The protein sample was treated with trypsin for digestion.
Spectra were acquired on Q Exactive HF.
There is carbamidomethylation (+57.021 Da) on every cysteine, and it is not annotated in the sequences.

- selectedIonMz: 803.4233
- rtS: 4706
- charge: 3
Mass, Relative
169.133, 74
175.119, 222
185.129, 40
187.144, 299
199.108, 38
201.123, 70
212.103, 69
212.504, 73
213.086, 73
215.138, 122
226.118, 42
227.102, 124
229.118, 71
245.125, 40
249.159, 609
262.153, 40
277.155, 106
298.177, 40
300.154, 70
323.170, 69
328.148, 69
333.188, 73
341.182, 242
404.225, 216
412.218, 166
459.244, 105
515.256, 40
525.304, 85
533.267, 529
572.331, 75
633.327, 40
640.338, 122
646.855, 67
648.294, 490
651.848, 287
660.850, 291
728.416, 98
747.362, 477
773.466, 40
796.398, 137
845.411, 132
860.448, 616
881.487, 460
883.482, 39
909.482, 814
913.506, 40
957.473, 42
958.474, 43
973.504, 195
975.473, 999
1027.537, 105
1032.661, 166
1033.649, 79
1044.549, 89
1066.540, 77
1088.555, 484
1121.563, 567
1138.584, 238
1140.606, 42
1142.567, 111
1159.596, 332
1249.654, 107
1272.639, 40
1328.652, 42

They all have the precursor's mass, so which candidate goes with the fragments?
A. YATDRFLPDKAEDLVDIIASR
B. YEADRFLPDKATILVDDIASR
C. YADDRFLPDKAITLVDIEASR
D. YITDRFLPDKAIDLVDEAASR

YITDRFLPDKAIDLVDEAASR (D).

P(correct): 99%
Fragment matches: {"175.119": "y1", "185.129": "internal AI", "187.144": "internal IT-CO", "201.123": "internal ID-CO", "213.086": "internal PD", "215.138": "internal IT", "229.118": "internal ID", "245.125": "y2-NH3", "249.159": "a2", "262.153": "y2", "277.155": "b2", "300.154": "internal AID", "333.188": "y3", "341.182": "internal PDK", "404.225": "y4", "412.218": "internal PDKA", "515.256": "y5-H2O", "525.304": "internal PDKAI", "533.267": "y5", "648.294": "y6", "651.848": "b11-H2O²⁺", "660.850": "b11²⁺", "747.362": "y7", "796.398": "b6", "860.448": "y8", "881.487": "a7", "909.482": "b7", "975.473": "y9", "1088.555": "y10", "1121.563": "b9", "1142.567": "y11-NH3", "1159.596": "y11", "1249.654": "b10"}